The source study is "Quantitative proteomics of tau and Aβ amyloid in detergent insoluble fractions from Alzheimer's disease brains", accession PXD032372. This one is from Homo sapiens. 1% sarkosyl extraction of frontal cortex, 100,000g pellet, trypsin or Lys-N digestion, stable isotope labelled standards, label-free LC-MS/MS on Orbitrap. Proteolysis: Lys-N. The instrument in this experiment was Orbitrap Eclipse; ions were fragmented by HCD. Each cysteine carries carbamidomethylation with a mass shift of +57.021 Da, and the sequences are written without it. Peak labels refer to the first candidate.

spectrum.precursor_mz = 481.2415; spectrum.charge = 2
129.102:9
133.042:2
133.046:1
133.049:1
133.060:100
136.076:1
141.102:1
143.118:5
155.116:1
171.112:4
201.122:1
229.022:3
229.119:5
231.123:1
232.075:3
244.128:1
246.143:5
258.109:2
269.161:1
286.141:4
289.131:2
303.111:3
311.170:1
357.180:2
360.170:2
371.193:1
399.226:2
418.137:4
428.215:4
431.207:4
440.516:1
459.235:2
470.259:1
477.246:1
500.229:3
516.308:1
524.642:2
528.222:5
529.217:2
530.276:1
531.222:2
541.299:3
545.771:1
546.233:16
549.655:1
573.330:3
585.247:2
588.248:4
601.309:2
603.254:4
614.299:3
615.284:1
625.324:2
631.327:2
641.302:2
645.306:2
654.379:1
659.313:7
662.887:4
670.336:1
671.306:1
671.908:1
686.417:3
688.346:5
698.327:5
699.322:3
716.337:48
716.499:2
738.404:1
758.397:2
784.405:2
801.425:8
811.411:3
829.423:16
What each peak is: 133.042 imm. C(cam) | 133.060 y1 | 143.118 internal-LG-CO | 171.112 internal-LG | 229.119 y2-NH3 | 232.075 internal-CA | 246.143 y2 | 258.109 internal-AAD | 286.141 y3-NH3 | 289.131 b2 | 303.111 internal-CAA | 360.170 b3 | 371.193 internal-AADL | 399.226 y4-NH3 | 418.137 internal-CAAD | 431.207 b4 | 528.222 b5-H2O | 546.233 b5 | 641.302 b6-H2O | 659.313 b6 | 688.346 a7 | 698.327 b7-H2O | 699.322 b7-NH3 | 716.337 b7 | 801.425 a8 | 811.411 b8-H2O | 829.423 b8
Sequence: KCAADLGLN
Certainty: confident, 99%
Formula: C39H68N12O14S | Mass error: -1.5 ppm | Share of listed intensity explained: 74% | Bonds covered: 7 of 8 | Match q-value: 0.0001 | Source protein: Adenosine 5'-monophosphoramidase HINT1 (HINT1, P49773) | Precursor neutral mass: 960.468 Da